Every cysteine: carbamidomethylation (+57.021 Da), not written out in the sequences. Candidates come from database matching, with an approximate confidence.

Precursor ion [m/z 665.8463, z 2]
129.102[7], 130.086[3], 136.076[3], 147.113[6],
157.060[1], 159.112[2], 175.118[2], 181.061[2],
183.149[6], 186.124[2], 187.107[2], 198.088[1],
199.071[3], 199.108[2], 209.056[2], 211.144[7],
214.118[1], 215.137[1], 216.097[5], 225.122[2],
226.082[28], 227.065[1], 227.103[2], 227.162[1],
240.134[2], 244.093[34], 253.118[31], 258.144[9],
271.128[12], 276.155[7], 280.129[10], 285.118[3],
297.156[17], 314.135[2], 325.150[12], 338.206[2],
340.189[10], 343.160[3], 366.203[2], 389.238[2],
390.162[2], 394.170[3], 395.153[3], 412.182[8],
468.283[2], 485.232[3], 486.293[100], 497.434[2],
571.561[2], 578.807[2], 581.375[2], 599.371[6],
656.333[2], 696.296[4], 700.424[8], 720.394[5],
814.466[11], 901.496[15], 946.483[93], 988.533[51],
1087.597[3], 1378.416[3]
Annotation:
y1 +K: 147.113
y2 +E: 276.155
y3 +L: 389.238
y4 +P: 486.293
y5 +L: 599.371
y6 +T: 700.424
y7 +N: 814.466
y8 +S: 901.496
y9 +S: 988.533
y10 +V: 1087.597
b2 +EN: 244.093
b3 +V: 343.160
y1-H2O: 129.102
y1-NH3: 130.086
y2-H2O: 258.144
y4-H2O: 468.283
b2-H2O: 226.082
b2-NH3: 227.065
b3-H2O: 325.150
b4-H2O: 412.182
a2: 216.097
int. VS-CO: 159.112
int. LP-CO: 183.149
int. NV-CO: 186.124
int. VS: 187.107
int. LP: 211.144
int. NV: 214.118
int. TL: 215.137
int. PLE: 340.189
int. SSNT: 390.162
Match: ENVSSNTLPLEK
Posterior probability: 99%
Lower-ranked matches: n/a
PTMs: none | Bonds covered: 10 of 11 | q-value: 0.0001 | From protein: Copper-transporting ATPase (PF3D7_0904900, Q8I3A0) | Position in protein: 2424-2435 | Measured neutral mass: 1329.678 Da

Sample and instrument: The sample under study is from Plasmodium falciparum 3D7. Recorded for this sample: strain: 3D7; material: schizont-stage parasites (saponin-lysed infected erythrocytes); treatment: vehicle (DMSO); time: 11 hours labelling, 34 to 45 hours post-invasion; medium: RPMI 1640 with Albumax II; extract: YnMyr-labelled proteins, neutravidin enriched. For digestion, trypsin was used. MS used: Q Exactive.